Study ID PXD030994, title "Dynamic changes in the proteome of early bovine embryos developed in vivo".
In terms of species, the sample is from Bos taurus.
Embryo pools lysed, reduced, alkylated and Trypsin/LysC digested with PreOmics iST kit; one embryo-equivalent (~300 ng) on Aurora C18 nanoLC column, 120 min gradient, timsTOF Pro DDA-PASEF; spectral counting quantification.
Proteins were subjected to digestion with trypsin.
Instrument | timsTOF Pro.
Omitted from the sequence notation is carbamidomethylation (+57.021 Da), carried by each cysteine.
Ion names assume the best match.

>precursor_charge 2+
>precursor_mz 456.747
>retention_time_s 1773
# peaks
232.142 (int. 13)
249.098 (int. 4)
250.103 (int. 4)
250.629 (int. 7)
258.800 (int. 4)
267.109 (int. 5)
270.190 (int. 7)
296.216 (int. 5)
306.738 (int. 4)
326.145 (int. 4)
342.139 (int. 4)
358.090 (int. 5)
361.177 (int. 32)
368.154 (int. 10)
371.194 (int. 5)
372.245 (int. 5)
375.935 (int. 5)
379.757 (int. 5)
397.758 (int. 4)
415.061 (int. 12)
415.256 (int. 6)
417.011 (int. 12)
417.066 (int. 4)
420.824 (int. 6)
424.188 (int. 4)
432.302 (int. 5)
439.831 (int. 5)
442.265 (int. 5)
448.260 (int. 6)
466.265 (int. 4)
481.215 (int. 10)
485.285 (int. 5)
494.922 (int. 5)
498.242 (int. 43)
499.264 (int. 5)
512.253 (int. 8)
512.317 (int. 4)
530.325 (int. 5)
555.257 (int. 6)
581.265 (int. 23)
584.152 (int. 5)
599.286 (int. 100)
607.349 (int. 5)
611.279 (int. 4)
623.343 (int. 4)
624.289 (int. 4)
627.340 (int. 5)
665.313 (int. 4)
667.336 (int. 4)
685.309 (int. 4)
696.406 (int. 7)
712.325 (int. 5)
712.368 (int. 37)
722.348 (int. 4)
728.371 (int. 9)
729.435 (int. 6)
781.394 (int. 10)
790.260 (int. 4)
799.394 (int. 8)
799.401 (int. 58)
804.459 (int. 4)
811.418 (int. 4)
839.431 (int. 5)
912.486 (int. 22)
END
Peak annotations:
| m/z | ion |
|---|---|
| 232.14 | y2 |
| 249.10 | internal-HE-H2O |
| 267.11 | internal-HE |
| 361.18 | y3 |
| 368.15 | internal-THE |
| 415.26 | b4 |
| 481.22 | y4-NH3 |
| 498.24 | y4 |
| 581.27 | y5-H2O |
| 599.29 | y5 |
| 712.37 | y6 |
| 781.39 | y7-H2O |
| 799.40 | y7 |
| 912.49 | p |
Putative peptide: LSLTHEGR - 0.99
Modifications: none
Elemental formula: C38H65N13O13
Intensity explained: 58%
Bonds covered: 6 of 7
Organism: Bos taurus
Observed mass: 911.479 Da
Specificity: one end was not made by the enzyme
Order not fixed by the main ion series: G7-R8